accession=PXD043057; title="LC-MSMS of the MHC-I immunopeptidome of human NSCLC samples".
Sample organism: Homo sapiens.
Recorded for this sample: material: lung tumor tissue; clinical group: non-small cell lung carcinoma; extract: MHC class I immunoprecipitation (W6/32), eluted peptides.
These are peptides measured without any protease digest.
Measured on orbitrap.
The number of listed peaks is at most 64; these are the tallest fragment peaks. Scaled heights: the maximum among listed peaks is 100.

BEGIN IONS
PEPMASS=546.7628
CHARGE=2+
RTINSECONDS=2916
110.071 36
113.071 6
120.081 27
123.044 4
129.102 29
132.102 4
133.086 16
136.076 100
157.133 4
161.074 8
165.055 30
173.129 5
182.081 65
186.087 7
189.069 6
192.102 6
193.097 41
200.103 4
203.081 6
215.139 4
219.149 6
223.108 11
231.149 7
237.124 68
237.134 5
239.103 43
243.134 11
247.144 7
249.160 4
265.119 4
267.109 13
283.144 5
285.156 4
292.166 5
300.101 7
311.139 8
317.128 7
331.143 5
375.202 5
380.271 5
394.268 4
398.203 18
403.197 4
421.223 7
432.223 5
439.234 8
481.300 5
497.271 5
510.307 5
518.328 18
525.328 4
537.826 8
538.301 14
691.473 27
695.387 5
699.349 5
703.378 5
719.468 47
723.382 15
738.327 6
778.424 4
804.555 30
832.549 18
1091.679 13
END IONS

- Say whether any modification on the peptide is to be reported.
  Negative.

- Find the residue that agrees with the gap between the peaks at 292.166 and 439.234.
  The gap comes to 147.068. The residue that fits is phenylalanine (F), residue mass 147.068.

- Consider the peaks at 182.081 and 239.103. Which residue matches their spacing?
  Observed 57.022, residue mass 57.021, matched to glycine (G).

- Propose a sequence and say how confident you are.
  KYFVQGMGY
Assignment confidence: 99%

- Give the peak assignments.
  136.08  imm Y
182.08  y1+
239.10  y2+
120.08  imm F
723.38  b6+
538.30  b4+
439.23  b3+
421.22  b3-H2O+
317.13  int. QGM
510.31  a4+
695.39  a6+
375.20  int. FVQ
432.22  int. FVQG
292.17  b2+
285.16  int. VQG

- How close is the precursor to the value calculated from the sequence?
  Calculation gives m/z 546.7628, hence an error of 0.0 ppm.